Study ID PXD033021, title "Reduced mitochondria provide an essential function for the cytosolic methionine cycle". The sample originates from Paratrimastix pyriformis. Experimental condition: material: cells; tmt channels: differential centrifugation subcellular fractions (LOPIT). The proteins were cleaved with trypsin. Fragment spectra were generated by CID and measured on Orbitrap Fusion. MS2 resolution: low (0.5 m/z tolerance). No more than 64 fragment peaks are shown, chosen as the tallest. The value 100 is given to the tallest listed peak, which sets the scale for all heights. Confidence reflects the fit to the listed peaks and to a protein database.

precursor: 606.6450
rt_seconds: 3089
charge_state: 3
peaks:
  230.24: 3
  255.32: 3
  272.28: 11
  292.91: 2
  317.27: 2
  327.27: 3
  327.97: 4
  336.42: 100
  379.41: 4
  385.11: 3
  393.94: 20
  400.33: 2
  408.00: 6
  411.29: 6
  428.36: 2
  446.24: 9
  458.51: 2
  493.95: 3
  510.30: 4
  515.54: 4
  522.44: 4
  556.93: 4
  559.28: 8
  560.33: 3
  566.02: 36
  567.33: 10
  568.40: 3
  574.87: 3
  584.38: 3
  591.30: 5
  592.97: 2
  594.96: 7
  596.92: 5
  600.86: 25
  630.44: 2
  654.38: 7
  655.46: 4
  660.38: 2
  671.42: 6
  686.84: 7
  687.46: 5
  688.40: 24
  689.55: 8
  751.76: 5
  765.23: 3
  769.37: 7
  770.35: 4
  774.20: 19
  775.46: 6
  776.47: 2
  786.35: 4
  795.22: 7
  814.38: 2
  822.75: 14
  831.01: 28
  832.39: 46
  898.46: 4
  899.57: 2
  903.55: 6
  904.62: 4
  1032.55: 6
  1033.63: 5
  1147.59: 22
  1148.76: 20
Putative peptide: (tmt)-SELESGAEDSGVRPR 0.99
Calculated mass: 1816.9118 Da
Error: +0.7 ppm
Bonds covered: 13 of 14
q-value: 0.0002
Organism: Paratrimastix pyriformis
Observed mass: 1816.913 Da
Annotated peaks: 272.28 = y2 | 317.27 = b1 | 336.42 = y6 2+ | 393.94 = y7 2+ | 411.29 = y3-NH3 | 428.36 = y3 | 446.24 = b2 | 493.95 = y9 2+ | 510.30 = y4-NH3 | 522.44 = y10 2+ | 559.28 = b3 | 560.33 = b3 isotope | 566.02 = y11 2+ | 567.33 = y5-NH3 | 568.40 = y5-NH3 isotope | 584.38 = y5 | 600.86 = prec-H2O 3+ | 630.44 = y12 2+ | 654.38 = y6-NH3 | 655.46 = y6-NH3 isotope | 671.42 = y6 | 688.40 = b4 | 689.55 = b4 isotope | 769.37 = y7-NH3 | 770.35 = y7-NH3 isotope | 774.20 = b13 2+ | 775.46 = b5 | 776.47 = b5 isotope | 786.35 = y7 | 822.75 = b14 2+ | 832.39 = b6 | 898.46 = y8-NH3 | 899.57 = y8-NH3 isotope | 903.55 = b7 | 904.62 = b7 isotope | 1032.55 = b8 | 1033.63 = b8 isotope | 1147.59 = b9 | 1148.76 = b9 isotope